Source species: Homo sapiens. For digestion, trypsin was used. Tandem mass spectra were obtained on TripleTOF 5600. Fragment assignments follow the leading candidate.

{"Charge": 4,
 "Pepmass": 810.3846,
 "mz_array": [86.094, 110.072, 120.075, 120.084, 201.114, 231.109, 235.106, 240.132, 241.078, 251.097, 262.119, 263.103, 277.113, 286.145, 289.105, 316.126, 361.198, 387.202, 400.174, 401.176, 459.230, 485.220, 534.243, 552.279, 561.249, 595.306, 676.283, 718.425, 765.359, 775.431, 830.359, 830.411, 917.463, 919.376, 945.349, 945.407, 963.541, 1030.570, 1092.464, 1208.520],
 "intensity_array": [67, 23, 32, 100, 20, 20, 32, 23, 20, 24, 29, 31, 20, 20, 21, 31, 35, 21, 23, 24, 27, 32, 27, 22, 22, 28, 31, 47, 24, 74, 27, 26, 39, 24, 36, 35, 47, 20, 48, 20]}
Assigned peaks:
* 86.094 = imm. L/I
* 120.084 = imm. F
* 830.359 = y6
* 917.463 = b9
* 1030.570 = b10
* 1092.464 = y8
Candidates:
1) KLPGYTDAALQEAQEIFGVDFDYDEFEK (prob. 60%)
2) other (prob. 40%)
Precursor neutral mass: 3237.509 Da